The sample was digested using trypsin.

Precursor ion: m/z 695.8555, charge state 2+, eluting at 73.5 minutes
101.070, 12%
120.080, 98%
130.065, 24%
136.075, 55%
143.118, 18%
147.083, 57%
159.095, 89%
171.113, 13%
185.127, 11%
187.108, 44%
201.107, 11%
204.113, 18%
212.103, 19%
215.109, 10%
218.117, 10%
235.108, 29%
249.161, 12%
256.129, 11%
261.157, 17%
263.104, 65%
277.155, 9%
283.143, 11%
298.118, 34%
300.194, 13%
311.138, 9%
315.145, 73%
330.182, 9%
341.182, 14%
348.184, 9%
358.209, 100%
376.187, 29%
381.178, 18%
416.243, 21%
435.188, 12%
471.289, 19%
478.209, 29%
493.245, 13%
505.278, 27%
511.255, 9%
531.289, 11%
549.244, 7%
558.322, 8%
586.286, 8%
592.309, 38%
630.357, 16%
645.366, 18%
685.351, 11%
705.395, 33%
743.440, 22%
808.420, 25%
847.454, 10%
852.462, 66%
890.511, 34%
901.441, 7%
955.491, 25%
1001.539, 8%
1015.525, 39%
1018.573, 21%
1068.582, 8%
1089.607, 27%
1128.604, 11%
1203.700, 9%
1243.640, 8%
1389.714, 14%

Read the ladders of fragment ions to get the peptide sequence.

For precursor m/z 695.8555 and charge 2+: neutral mass 1389.696 Da.

y ladder from the C-terminus, baseline water + proton = 19.018:
y2 261.157: +242.139 = possibly E + L/I, or K + N (order not shown)
y3 358.209: +97.052 = P
y4 505.278: +147.069 = F
y5 592.309: +87.031 = S
y6 705.395: +113.086 = L/I
y7 852.462: +147.067 = F
y8 1015.525: +163.063 = Y
y9 1128.604: +113.079 = L/I
y10 1243.640: +115.036 = D
MH+ exceeds the last y ion by 147.06, corresponding to F

b ladder, starting at 1.007 for a proton, read from the N-terminus:
b2 263.104: +262.097 = possibly D + F, or M + M (order not shown)
b3 376.187: +113.083 = L/I

These steps get as far as FDLYFLSFP[gap 242.139], leaving the gaps open. L stands for leucine or isoleucine, which have the same mass.

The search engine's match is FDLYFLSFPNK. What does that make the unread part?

NK weighs 242.138, for the gap of 242.139.
Its calculated mass is 1389.697 Da, and the precursor gives 1389.696.

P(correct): 99%
Fragment annotation:
ion	m/z
y2	261.157
y3	358.209
y4	505.278
y5	592.309
y6	705.395
y7	852.462
y8	1015.525
y9	1128.604
y10	1243.640
b2	263.104
b3	376.187
y3-NH3	341.182
a2	235.108
internal PN	212.103
internal LY-CO	249.161
internal LY	277.155
internal YF-CO	283.143
internal YF	311.138
internal YFLS	511.255
imm(F)	120.080
imm(Y)	136.075